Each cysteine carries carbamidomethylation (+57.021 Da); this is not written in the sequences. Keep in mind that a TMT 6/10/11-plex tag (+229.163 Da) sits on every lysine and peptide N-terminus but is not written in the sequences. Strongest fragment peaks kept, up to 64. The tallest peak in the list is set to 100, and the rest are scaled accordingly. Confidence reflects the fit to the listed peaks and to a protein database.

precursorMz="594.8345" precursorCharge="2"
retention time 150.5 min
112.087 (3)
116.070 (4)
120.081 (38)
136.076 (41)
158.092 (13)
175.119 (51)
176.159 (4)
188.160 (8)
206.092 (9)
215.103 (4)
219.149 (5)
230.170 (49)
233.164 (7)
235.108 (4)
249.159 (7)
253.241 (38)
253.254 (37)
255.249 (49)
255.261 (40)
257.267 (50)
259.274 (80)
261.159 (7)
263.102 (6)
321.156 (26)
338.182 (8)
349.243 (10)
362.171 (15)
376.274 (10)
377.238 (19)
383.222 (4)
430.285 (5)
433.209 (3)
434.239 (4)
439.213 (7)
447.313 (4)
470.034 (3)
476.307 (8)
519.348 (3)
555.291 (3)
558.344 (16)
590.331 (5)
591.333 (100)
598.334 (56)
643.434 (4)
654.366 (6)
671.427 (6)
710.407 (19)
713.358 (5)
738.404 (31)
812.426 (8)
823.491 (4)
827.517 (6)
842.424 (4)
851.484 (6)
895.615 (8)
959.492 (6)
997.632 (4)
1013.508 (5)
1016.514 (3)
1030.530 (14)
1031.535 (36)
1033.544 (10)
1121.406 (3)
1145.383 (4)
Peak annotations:
m/z 591.333: b3
m/z 598.334: y4
m/z 175.119: y1
m/z 230.170: intact tag
m/z 136.076: immonium Y
m/z 120.081: immonium F
m/z 738.404: b4
m/z 321.156: y2-NH3
m/z 377.238: b1
m/z 710.407: a4
m/z 362.171: internal-VDF
m/z 158.092: y1-NH3
m/z 349.243: a1
m/z 338.182: y2
m/z 812.426: y6
m/z 476.307: b2
m/z 233.164: internal-FL-CO
m/z 261.159: internal-FL
m/z 851.484: b5
m/z 263.102: internal-DF
m/z 713.358: y5
m/z 823.491: a5
m/z 434.239: y3-NH3
m/z 235.108: internal-DF-CO
m/z 215.103: internal-VD
m/z 112.087: immonium R-NH3
Best hit: FVDFLYR - 99%
Mods: only the fixed ones
Formula: C56[13C]4H86N11[15N]O13
Precursor mass error: +0.2 ppm
Matched intensity: 51%
Bonds covered: 6 of 6
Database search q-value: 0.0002
Taxon: Mytilus galloprovincialis
Order not fixed by the main ion series: none

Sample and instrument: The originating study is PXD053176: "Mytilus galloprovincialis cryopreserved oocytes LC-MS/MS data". The analysed material came from Mytilus galloprovincialis. Experimental condition: material: oocytes; multiplexed conditions: seawater control, DMSO 1.5 M, ethylene glycol 1.5 M, each cryoprotectant with flash freezing or monitored slow freezing; fraction: 7. Digest: trypsin. Run on LTQ Orbitrap Elite.